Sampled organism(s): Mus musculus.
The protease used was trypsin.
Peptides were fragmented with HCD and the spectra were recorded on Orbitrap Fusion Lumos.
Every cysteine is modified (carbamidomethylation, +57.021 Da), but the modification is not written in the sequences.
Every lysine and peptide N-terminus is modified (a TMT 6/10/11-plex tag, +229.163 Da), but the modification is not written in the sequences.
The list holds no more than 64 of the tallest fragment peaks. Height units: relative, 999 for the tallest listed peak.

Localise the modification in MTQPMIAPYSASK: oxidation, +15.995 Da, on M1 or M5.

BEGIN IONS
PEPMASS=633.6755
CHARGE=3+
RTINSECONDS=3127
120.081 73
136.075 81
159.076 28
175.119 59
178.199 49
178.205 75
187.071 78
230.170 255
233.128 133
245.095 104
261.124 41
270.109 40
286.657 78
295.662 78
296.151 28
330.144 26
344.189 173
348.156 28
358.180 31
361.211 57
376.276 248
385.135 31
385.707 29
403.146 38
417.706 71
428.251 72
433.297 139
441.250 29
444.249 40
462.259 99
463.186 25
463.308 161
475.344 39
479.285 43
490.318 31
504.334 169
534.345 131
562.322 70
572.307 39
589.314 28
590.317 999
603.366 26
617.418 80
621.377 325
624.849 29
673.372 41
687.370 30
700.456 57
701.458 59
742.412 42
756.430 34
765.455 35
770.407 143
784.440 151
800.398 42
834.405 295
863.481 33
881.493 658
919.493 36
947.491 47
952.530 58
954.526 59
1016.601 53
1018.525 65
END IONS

The fragment evidence, b1 at 361.211, b2 at 462.259 and b4 at 687.370, agrees with M5 but not with M1. The modification sits at M5, so the peptide is MTQPM[+15.9949]IAPYSASK.

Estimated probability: 99%
Peak identities:
136.075 imm. Y
159.076 internal SA
230.170 whole tag
233.128 internal PY-28
245.095 internal PM[+15.9949]
261.124 internal PY
330.144 internal PYS-18
348.156 internal PYS
358.180 internal PM[+15.9949]I
361.211 b1
376.276 y1
441.250 y6^2+
444.249 b2-18
462.259 b2
463.308 y2
534.345 y3
562.322 a3
572.307 b3-18
590.317 b3
603.366 y4-18
621.377 y4
687.370 b4
770.407 b5-64
784.440 y5
834.405 b5
863.481 y6-18
881.493 y6
919.493 a6
947.491 b6
952.530 y7
954.526 b7-64
1018.525 b7